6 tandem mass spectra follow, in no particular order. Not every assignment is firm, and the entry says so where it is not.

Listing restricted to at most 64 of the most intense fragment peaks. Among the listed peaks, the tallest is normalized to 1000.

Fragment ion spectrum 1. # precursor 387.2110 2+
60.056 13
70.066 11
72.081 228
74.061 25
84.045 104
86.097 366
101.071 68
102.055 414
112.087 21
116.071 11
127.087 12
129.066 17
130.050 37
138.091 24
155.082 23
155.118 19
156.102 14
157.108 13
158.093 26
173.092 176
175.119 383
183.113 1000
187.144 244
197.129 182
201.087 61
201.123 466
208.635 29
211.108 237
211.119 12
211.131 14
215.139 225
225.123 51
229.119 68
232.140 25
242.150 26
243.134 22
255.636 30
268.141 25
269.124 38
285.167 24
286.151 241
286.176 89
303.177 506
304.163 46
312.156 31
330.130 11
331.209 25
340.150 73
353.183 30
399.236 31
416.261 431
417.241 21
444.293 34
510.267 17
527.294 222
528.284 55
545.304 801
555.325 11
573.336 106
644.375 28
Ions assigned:
72.081 imm V
84.045 imm E-H2O
86.097 imm L/I
102.055 imm E
112.087 imm R-NH3
157.108 y1-H2O
158.093 y1-NH3
173.092 a2
175.119 y1
201.087 b2
232.140 y2
330.130 b3
331.209 y3
444.293 y4
555.325 y5-H2O
573.336 y5
Shortlist:
- AEELVGR: 98%
Modifications: none; Bond coverage: 5 of 6; Measured neutral mass: 772.407 Da

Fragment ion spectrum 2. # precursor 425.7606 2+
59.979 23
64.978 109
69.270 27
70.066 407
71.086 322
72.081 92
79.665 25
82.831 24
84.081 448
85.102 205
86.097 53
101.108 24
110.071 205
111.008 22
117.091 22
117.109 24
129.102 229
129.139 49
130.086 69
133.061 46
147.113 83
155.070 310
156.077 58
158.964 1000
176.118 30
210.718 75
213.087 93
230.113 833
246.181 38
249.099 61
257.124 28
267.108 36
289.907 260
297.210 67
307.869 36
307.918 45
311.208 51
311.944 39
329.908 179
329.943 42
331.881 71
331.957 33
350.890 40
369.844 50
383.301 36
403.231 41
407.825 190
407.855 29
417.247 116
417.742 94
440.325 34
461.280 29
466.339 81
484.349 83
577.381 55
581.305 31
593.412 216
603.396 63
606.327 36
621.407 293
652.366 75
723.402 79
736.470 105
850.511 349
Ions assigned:
84.081 imm K-NH3
101.108 imm K
129.102 y1-H2O
130.086 y1-NH3
147.113 y1
230.113 b3
311.208 y5²⁺
417.247 precursor-NH3²⁺
621.407 y5
850.511 precursor
Shortlist:
- SAAFAKKK: 50%
Measured neutral mass: 849.507 Da

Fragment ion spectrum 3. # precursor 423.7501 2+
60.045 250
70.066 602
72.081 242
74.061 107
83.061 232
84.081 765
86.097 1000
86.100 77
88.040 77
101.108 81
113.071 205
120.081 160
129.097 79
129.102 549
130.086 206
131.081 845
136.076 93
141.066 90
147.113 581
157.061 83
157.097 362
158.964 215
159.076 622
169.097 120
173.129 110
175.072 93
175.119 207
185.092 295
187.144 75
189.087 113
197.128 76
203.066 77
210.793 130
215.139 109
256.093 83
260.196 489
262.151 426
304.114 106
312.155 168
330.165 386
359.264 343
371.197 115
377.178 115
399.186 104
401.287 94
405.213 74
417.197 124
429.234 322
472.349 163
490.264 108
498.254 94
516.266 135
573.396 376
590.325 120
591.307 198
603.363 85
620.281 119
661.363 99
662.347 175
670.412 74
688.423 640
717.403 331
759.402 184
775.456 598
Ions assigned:
60.045 imm S
72.081 imm V
74.061 imm T
84.081 imm K-NH3
86.097 imm L/I
88.040 imm D
101.108 imm K
129.102 y1-H2O
130.086 y1-NH3
131.081 a2
141.066 b2-H2O
147.113 y1
159.076 b2
175.072 internal SD-CO
187.144 internal TI-CO
197.128 internal TI-H2O
203.066 internal SD
215.139 internal TI
256.093 b3-H2O
260.196 y2
304.114 internal SDT
312.155 internal DTI-H2O
330.165 internal DTI
359.264 y3
417.197 internal SDTI
429.234 internal DTIV
472.349 y4
573.396 y5
670.412 y6-H2O
688.423 y6
775.456 y7
Shortlist:
- ASDTIVIK: 99%
Modifications: none; Bond coverage: 7 of 7; Measured neutral mass: 845.486 Da

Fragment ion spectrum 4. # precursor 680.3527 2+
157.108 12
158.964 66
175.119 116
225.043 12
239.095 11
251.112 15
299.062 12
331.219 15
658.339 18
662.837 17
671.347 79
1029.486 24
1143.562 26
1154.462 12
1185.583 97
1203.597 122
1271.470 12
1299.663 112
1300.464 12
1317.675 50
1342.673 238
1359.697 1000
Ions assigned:
157.108 y1-H2O
175.119 y1
331.219 y2
671.347 precursor-H2O²⁺
1029.486 b9
1185.583 b10
1203.597 y10
1359.697 precursor
Shortlist:
- REEVTGEVERR: 90%
Modifications: none; Bond coverage: 3 of 10; Measured neutral mass: 1358.691 Da

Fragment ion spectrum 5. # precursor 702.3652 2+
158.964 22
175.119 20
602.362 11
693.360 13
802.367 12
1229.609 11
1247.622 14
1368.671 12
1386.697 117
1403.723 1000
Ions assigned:
175.119 y1
602.362 y5
693.360 precursor-H2O²⁺
802.367 b7
1229.609 b11
1247.622 y11
1403.723 precursor
Shortlist:
- RSENSVESLLNR: 90%
Modifications: none; Bond coverage: 3 of 11; Measured neutral mass: 1402.716 Da

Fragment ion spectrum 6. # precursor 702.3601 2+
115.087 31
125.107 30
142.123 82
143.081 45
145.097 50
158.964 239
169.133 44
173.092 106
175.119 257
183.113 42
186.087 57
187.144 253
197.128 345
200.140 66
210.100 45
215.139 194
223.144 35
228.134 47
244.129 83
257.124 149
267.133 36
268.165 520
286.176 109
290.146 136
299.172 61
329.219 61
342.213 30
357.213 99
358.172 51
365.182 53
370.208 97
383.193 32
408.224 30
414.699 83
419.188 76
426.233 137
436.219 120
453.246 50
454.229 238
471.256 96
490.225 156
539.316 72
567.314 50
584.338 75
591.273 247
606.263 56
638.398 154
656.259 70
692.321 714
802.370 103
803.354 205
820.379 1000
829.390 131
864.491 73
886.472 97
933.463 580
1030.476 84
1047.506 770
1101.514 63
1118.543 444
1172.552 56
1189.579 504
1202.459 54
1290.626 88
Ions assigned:
115.087 internal AA-CO
143.081 internal AA
145.097 internal TA-CO
173.092 internal TA
175.119 y1
186.087 internal AN
187.144 a2
197.128 b2-H2O
200.140 internal NL-CO
215.139 b2
228.134 internal NL
244.129 internal TAA
257.124 internal AAN
268.165 b3-H2O
286.176 b3
290.146 y2
299.172 internal ANL
329.219 a4
357.213 b4
358.172 internal TAAN
370.208 internal AANL
419.188 y3
453.246 b5-H2O
454.229 b5-NH3
471.256 b5
490.225 y4
567.314 b6-NH3
584.338 b6
591.273 y5
692.321 y6
802.370 y7-H2O
803.354 y7-NH3
820.379 y7
933.463 y8
1030.476 y9-NH3
1047.506 y9
1101.514 y10-NH3
1118.543 y10
1172.552 y11-NH3
1189.579 y11
1290.626 y12
Shortlist:
- LTAANLQTTAEDR: 99%
Modifications: none; Bond coverage: 12 of 12; Measured neutral mass: 1402.706 Da

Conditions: This sample is of Nitrososphaera viennensis EN76 origin. Membrane fractions were isolated by ultracentrifugation, solubilised with DDM and separated by 3-12% BN-PAGE or 15% SDS-Tricine-PAGE. Gel bands were reduced, alkylated and digested with trypsin, chymotrypsin or GluC, then desalted on C18 StageTips. Analysis by nanoLC-MS/MS on a Q Exactive HF-X with HCD. Enzyme: trypsin. Peaks come from MaxQuant's processed lists, in which most multiply charged fragments are given as 1+.